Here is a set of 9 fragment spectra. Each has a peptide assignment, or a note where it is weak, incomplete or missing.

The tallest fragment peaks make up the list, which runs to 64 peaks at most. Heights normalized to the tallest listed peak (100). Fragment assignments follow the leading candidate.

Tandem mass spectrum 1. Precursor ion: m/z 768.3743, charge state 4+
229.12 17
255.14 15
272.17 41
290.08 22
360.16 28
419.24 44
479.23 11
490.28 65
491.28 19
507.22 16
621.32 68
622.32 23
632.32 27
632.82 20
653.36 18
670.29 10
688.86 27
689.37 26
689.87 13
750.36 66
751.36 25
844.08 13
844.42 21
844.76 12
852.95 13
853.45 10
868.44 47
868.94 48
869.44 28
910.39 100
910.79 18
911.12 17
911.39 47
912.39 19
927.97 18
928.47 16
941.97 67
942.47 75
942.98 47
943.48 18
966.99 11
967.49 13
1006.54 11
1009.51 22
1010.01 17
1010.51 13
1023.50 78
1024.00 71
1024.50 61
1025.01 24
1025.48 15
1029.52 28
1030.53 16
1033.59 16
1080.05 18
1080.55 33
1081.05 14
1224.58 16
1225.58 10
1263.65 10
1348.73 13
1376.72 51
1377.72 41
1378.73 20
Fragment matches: nothing assigned
Call: unidentified

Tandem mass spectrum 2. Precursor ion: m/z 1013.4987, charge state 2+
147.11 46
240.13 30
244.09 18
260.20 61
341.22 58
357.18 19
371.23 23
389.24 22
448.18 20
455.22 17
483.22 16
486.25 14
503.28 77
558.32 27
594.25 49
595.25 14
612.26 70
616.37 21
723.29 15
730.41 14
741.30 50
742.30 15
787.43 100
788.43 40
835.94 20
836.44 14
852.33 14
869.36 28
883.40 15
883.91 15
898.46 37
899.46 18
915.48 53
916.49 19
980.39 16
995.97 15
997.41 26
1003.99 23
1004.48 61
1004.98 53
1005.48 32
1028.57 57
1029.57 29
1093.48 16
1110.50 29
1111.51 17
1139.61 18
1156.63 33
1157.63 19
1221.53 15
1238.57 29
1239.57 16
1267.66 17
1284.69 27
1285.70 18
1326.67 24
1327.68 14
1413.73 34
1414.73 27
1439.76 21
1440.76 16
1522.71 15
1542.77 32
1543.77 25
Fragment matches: nothing assigned
Call: none found

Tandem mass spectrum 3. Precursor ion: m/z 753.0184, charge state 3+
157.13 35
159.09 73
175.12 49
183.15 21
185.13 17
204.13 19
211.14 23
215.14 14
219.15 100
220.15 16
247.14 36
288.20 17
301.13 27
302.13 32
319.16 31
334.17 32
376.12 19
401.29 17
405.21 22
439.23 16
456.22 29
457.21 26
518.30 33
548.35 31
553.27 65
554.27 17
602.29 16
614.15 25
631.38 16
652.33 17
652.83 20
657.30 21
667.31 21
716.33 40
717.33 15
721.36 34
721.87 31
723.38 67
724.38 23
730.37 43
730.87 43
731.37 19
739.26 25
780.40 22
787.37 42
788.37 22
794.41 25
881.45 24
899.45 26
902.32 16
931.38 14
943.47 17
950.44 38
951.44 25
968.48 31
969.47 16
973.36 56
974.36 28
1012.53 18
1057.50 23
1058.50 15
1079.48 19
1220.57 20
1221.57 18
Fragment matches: nothing assigned
Call: no confident match

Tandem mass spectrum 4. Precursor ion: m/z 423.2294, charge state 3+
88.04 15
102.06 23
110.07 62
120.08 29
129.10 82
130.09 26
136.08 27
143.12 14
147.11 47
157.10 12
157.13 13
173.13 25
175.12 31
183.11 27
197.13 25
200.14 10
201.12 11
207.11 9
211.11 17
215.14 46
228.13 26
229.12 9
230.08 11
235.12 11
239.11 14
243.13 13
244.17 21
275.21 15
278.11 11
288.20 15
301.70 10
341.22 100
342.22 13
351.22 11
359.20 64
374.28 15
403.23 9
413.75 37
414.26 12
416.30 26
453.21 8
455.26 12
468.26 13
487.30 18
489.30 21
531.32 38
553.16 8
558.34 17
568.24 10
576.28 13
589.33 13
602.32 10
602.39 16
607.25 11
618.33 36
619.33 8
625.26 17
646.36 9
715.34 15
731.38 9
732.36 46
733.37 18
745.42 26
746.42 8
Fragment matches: [(147.11, "y1 +K"), (531.32, "y5"), (602.39, "y6 +A"), (301.70, "y6^2"), (715.34, "y7 +L"), (243.13, "b2 +(ac)-SL"), (129.10, "y1-H2O"), (200.14, "y2-H2O"), (102.06, "a1"), (215.14, "a2")]
Call: (ac)-SLT(ph)KLALEAAK picked at isotope +1
Confidence: about even
Runners-up: (ac)-S(ph)LTKLALEAAK picked at isotope +1, less likely

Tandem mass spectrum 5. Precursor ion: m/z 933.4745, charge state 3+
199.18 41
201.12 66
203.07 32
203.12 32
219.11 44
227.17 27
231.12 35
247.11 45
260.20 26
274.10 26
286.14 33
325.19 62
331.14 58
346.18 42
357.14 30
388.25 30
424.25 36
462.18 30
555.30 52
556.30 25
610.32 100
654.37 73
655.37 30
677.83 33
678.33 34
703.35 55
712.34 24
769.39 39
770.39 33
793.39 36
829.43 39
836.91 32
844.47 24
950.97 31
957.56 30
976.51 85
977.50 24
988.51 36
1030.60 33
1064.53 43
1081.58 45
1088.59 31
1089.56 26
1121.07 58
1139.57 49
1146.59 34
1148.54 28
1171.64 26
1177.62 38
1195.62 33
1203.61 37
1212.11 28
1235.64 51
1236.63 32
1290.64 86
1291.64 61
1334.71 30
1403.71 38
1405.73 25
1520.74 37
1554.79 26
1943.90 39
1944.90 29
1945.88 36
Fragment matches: nothing assigned
Call: unidentified

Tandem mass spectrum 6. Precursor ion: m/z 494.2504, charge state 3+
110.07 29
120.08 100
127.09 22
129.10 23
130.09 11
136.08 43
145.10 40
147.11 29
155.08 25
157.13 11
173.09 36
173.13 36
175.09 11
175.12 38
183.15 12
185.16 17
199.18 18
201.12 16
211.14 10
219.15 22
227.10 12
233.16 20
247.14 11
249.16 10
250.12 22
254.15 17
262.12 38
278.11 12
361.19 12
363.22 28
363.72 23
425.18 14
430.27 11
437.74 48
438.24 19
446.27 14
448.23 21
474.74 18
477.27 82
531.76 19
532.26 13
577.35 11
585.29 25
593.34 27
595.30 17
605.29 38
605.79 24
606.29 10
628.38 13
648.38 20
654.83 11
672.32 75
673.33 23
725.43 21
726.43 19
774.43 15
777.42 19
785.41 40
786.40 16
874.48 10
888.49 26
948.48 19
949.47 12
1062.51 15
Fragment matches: nothing assigned
Call: no confident match

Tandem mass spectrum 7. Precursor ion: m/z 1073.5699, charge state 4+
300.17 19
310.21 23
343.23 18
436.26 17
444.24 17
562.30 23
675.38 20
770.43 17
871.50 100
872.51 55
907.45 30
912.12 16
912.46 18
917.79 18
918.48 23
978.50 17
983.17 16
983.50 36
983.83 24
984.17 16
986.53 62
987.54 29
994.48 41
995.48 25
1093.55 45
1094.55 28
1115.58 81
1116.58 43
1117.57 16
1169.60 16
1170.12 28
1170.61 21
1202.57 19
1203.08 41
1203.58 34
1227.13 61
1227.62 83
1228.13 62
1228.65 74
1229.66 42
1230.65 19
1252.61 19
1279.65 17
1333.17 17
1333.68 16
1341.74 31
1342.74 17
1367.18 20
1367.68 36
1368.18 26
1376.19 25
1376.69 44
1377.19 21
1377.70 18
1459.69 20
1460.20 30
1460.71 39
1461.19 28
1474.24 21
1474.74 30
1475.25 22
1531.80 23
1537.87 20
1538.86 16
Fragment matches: nothing assigned
Call: none found

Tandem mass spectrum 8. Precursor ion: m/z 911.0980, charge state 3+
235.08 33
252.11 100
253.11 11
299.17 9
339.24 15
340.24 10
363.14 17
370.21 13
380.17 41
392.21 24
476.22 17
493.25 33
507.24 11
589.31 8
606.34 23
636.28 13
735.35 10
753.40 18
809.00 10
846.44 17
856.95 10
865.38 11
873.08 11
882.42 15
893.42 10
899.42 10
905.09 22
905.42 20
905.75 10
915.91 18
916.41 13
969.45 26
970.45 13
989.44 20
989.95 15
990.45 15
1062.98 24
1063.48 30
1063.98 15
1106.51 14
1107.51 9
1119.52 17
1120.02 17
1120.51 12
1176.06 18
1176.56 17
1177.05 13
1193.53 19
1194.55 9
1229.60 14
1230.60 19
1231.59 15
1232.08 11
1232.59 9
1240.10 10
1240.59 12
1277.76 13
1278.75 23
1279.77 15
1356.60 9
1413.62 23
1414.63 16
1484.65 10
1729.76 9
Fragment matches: nothing assigned
Call: no peptide assigned

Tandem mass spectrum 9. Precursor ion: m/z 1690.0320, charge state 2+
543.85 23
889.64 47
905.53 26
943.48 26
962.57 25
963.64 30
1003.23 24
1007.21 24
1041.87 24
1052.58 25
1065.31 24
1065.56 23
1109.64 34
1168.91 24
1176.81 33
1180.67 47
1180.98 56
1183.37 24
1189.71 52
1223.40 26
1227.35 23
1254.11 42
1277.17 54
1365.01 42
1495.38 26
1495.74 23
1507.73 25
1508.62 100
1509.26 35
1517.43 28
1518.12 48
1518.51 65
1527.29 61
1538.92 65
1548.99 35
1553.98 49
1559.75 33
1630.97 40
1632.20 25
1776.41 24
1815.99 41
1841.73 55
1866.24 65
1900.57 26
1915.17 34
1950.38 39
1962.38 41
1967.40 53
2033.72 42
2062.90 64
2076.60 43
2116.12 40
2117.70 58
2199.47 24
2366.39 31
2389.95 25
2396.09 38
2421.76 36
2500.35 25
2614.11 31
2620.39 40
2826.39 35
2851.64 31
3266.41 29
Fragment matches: nothing assigned
Call: unassigned

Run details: The sample was prepared from Homo sapiens. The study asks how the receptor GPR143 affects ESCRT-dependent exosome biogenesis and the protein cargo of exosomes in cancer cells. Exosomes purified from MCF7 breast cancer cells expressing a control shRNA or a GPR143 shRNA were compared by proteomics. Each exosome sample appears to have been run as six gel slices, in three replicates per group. The instrument used was Q Exactive. MS2 resolution: low (0.5 m/z tolerance).